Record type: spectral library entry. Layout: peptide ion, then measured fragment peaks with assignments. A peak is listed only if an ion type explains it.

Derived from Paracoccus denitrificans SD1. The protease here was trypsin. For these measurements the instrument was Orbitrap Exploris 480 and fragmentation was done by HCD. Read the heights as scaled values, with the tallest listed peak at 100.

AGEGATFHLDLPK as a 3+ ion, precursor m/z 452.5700
1098.581 [9] = y10 | 970.524 [12] = y8 | 869.491 [18] = y7 | 722.419 [29] = y6 | 642.829 [18] = y12++
634.326 [5] = y12-NH3++ | 605.822 [13] = y11-H2O++ isotope | 605.315 [12] = y11-H2O++ | 585.363 [23] = y5 | 549.801 [41] = y10++
513.242 [4] = int FHLD | 485.772 [27] = y8++ | 479.260 [9] = int HLDL | 472.275 [12] = y4 | 435.246 [15] = y7++
366.177 [12] = int HLD | 361.712 [21] = y6++ | 357.251 [23] = y3 | 285.134 [4] = int FH | 258.109 [10] = b3
244.165 [100] = y2 | 244.093 [15] = int GEG | 230.113 [10] = a3 | 226.155 [20] = y2-H2O | 187.071 [29] = int GE
159.076 [22] = int GE-CO | 147.113 [22] = y1 | 130.086 [4] = y1-NH3 | 129.102 [30] = y1-H2O | 129.066 [72] = b2
120.081 [26] = immonium F | 110.072 [29] = immonium H | 102.055 [50] = immonium E | 101.071 [45] = a2
Match confidence: confident, 99%

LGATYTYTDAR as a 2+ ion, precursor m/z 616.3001
1118.502 [21] = y10 | 1061.485 [12] = y9 | 990.443 [24] = y8 | 889.406 [36] = y7 | 726.340 [61] = y6
625.292 [25] = y5 | 522.247 [3] = y9-H2O++ | 488.253 [6] = b5-H2O | 486.726 [5] = y8-H2O++ | 462.232 [17] = y4
361.182 [6] = y3 | 343.199 [5] = b4 | 325.186 [13] = b4-H2O | 265.117 [7] = int TY | 247.107 [4] = int TY-H2O
246.156 [100] = y2 | 242.150 [18] = b3 | 237.123 [19] = int TY-CO | 230.114 [7] = int GAT | 212.104 [6] = int GAT-H2O
187.072 [6] = int DA | 175.119 [22] = y1 | 173.092 [6] = int AT | 171.113 [62] = b2 | 158.093 [4] = y1-NH3
143.118 [14] = a2 | 136.076 [26] = immonium Y | 129.066 [4] = int GA | 86.097 [74] = immonium L/I
Match confidence: confident, 99%

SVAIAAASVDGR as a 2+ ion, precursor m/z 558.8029
930.500 [40] = y10 | 859.461 [26] = y9 | 746.379 [100] = y8 | 675.342 [57] = y7 | 604.305 [37] = y6
533.268 [23] = y5 | 495.293 [4] = b6-H2O | 446.235 [5] = y4 | 424.253 [5] = b5-H2O | 371.228 [10] = b4
353.219 [5] = b4-H2O | 347.168 [5] = y3 | 343.234 [10] = a4 | 329.181 [9] = int AASV | 258.145 [96] = b3
256.165 [10] = int AIA | 240.134 [2] = b3-H2O | 232.140 [42] = y2 | 187.108 [71] = b2 | 185.129 [20] = int AI
175.119 [14] = y1 | 171.113 [5] = int VA | 159.113 [65] = a2 | 159.077 [6] = int AS | 157.134 [31] = int AI-CO
143.118 [4] = int VA-CO | 86.097 [40] = immonium L/I
Match confidence: confident, 99%

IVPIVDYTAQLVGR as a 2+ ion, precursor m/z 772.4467
1331.734 [37] = y12 | 1234.681 [11] = y11 | 1121.595 [88] = y10 | 1022.525 [57] = y9 | 907.501 [30] = y8
744.436 [29] = y7 | 666.370 [40] = y12++ | 643.390 [20] = y6 | 588.305 [5] = int PIVDY | 572.353 [9] = y5
444.296 [7] = y4 | 425.239 [23] = int PIVD | 331.208 [7] = y3 | 310.212 [26] = b3 | 242.150 [7] = int QL
232.140 [16] = y2 | 214.155 [18] = int QL-CO | 213.160 [16] = b2 | 211.144 [82] = int PI | 197.128 [16] = int VP
185.165 [40] = a2 | 183.149 [100] = int PI-CO | 175.119 [12] = y1 | 169.133 [5] = int VP-CO | 136.076 [13] = immonium Y
Match confidence: confident, 99%